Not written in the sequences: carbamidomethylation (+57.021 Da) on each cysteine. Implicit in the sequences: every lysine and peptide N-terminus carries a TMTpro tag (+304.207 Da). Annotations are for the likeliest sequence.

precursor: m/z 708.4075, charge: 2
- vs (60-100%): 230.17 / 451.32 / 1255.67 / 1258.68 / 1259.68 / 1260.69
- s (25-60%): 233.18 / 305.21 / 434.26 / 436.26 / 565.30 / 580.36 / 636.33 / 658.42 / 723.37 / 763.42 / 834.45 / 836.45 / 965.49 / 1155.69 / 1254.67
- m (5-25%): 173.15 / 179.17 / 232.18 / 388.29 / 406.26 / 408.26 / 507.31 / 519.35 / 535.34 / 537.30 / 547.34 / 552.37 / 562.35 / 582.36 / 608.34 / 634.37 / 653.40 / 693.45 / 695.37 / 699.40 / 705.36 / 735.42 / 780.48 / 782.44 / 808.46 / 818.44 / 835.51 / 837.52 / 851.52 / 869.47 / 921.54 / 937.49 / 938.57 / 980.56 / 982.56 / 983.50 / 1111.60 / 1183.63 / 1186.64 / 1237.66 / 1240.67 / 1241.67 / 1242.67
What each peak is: y1 +K at 451.32, y2 +M at 582.36, y3 +A at 653.40, y4 +E at 782.44, y5 +S at 869.47, y6 +I at 982.56, b1 +E at 434.26, b2 +I at 547.34, b3 +S at 634.37, b4 +E at 763.42, b5 +A at 834.45, b6 +M at 965.49, a1 at 406.26, a2 at 519.35, a4 at 735.42, a6 at 937.49, parent-H2O 2+ at 699.40, tag ion at 305.21
Best match: EISEAMK
Estimated probability: 0.99
Lower-ranked matches: none in contention
Modifications: only the fixed ones
Molecular formula: C49[13C]14H108N10[15N]4O19S
Calculated monoisotopic mass: 1414.7987 Da
Precursor error: +1.2 ppm
Intensity explained: 30%
Protein match: Kinetochore-associated protein NSL1 homolog (NSL1, Q96IY1)
Protein positions: 183-189
Taxon: Homo sapiens
Precursor neutral mass: 1414.800 Da
Order not shown by the fragments: none

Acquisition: Sample conditions: organism: Homo sapiens; influenza A virus; strain: A549; material: cells; fraction: F14. Cleavage enzyme: trypsin. The data were collected using HCD fragmentation.